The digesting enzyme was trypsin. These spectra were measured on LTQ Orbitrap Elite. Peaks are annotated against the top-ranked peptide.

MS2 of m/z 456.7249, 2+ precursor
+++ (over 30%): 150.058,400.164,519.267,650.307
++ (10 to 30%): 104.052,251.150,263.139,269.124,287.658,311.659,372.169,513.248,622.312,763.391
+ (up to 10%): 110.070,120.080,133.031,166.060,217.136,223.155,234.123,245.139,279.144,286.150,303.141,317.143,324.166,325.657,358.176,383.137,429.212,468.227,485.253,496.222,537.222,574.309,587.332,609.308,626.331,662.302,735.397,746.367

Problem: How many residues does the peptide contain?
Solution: Residue count: 8.

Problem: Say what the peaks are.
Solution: y1+ (150.058); y2+ (263.139); y6+ (662.302); b2+ (251.150); b5+ (519.267); b6+ (650.307); b6++ (325.657); b7+ (763.391); b6-NH3++ (317.143); b7-NH3+ (746.367); a2+ (223.155); a6+ (622.312); a7+ (735.397); int PGN (269.124); int PGNM (400.164); int PGNML (513.248); M immonium (104.052); H immonium (110.070)

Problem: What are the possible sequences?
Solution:
1) IHPGNMLM - 90%

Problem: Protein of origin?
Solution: Uncharacterized protein (POCTA_138.1.T0710179, A0A8S1VPL6, Paramecium octaurelia), residues 352 to 359; the same sequence is also encoded elsewhere (other genes: 3).

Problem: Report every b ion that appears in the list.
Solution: b2, b5, b6 and b7.